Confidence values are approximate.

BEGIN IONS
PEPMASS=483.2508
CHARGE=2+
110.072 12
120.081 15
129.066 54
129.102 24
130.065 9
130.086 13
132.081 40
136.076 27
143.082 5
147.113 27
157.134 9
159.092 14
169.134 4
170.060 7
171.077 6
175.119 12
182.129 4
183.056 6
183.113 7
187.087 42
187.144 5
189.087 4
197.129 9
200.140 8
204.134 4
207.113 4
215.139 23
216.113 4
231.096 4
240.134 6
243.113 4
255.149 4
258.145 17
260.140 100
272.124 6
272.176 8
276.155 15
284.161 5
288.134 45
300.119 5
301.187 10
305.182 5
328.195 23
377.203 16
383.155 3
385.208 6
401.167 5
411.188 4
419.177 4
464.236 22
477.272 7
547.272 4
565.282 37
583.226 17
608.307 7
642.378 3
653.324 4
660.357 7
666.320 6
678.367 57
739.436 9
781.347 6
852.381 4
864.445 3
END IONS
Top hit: TWITSTEK
Probability correct: 0.99
Mods: none
Elemental formula: C43H68N10O15
Monoisotopic mass: 964.4866 Da
Error: +0.5 ppm
Matched intensity: 52%
Cleavages seen: 7 of 7
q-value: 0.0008
Taxon: Spodoptera frugiperda
Precursor neutral mass: 964.487 Da
Annotation:
ion	m/z
y(1) +K	147.113
y(2) +E	276.155
y(3) +T	377.203
y(4) +S	464.236
y(5) +T	565.282
y(6) +I	678.367
y(7) +W	864.445
b(2) +TW	288.134
y(1)-18	129.102
y(1)-17	130.086
y(2)-18	258.145
y(5)-18	547.272
y(6)-18	660.357
a(2)	260.140
int(TS-18)	171.077
int(IT-28)	187.144
int(TS)	189.087
int(IT-18)	197.129
int(IT)	215.139
int(TE)	231.096
int(TSTE)	419.177
W immonium	159.092

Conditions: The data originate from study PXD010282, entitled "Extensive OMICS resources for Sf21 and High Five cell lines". The study's record names Spodoptera frugiperda and Trichoplusia ni. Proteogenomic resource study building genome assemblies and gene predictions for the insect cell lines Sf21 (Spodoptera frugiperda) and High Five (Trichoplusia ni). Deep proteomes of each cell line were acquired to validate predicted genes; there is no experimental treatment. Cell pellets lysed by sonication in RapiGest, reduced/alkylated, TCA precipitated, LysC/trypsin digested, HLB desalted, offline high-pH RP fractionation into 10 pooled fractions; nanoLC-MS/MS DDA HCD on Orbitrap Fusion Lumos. Recorded for this sample: strain: Sf21; material: cells; extract: tryptic peptides, high pH reversed-phase prefractionated; method: MaxQuant Andromeda peak list, HCD FTMS. The protease here was trypsin. Note that fragments of known charge are reported as if singly charged.